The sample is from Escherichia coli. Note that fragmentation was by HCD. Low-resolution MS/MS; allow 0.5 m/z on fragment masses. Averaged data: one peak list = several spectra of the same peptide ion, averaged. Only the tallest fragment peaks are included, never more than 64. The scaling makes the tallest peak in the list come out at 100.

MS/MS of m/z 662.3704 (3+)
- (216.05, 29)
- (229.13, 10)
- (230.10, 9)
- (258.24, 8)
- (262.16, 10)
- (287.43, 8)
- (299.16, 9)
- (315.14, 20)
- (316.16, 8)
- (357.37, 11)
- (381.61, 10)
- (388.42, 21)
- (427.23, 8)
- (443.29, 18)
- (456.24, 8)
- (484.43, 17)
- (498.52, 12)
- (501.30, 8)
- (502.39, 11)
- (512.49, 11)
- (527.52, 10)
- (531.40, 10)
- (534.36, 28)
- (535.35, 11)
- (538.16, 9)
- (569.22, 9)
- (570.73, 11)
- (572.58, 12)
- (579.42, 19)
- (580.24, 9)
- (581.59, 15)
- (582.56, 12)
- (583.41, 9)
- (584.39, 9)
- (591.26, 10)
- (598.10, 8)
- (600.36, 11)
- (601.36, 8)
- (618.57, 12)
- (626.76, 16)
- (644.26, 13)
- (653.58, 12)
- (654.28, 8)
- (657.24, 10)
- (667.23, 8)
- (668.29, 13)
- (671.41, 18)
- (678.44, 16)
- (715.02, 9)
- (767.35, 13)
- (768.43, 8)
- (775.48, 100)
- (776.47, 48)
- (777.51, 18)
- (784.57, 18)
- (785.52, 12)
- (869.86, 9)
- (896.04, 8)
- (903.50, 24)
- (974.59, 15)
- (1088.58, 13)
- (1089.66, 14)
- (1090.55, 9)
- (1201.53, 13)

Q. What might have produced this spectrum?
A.
#1 SQVWVAIINAQPVGFISR (0.99)

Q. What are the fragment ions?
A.
b2: 216.05
y2: 262.16
b3: 315.14
y7^2+: 388.42
b4: 501.30
y5: 579.42
y5 isotope: 580.24
b5: 600.36
b6: 671.41
y6: 678.44
y7: 775.48
y7 isotope: 776.47
b7: 784.57
b7 isotope: 785.52
y8: 903.50
y9: 974.59
y10: 1088.58